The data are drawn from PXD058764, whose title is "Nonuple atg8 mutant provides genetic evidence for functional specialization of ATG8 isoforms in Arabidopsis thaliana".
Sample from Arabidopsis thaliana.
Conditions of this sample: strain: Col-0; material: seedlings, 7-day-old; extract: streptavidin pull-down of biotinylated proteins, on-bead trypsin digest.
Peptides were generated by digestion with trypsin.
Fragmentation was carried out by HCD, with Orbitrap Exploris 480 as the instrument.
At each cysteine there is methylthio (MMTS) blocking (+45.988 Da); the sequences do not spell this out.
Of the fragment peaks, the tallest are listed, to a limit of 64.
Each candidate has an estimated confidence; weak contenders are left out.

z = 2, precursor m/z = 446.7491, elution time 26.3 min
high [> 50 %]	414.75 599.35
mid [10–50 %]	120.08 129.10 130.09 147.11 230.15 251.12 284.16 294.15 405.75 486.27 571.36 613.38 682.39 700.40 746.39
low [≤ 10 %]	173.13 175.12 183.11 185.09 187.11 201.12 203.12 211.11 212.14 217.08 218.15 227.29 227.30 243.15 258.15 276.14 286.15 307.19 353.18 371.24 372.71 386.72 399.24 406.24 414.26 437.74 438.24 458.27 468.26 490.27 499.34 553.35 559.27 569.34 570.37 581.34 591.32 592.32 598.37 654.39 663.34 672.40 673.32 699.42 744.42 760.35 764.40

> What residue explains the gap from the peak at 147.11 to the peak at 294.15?
Observed 147.04, residue mass 147.04, matched to methionine (M) with oxidation.

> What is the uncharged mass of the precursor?
Multiplying (m/z − 1.00728) by 2 gives a neutral mass of 891.484 Da.

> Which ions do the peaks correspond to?
y1 +K	147.11
y2 +M(+15.99)	294.15
b2 +RE	286.15
b3 +I	399.24
b4 +S	486.27
b5 +I	599.35
b6 +M(+15.99)	746.39
y1-H2O	129.10
y1-NH3	130.09
y2-CH4SO	230.15
y2-H2O	276.14
b4-H2O	468.26
b5-H2O	581.34
b6-CH4SO	682.39
a3	371.24
a4	458.27
a5	571.36
precursor-CH4SO²⁺	414.75
precursor-NH3²⁺	438.24

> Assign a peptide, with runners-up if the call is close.
1. REISIM(+15.99)K, 98%

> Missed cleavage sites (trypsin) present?
1 in total, after R1.

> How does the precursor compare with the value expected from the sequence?
theoretical_mz=446.7497; error=-1.3 ppm.

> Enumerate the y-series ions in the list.
y1 and y2.

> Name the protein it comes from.
CBL-interacting serine/threonine-protein kinase 5 (CIPK5, Q9LEU7), residues 60 to 66; the same sequence is also encoded elsewhere (other genes: 10).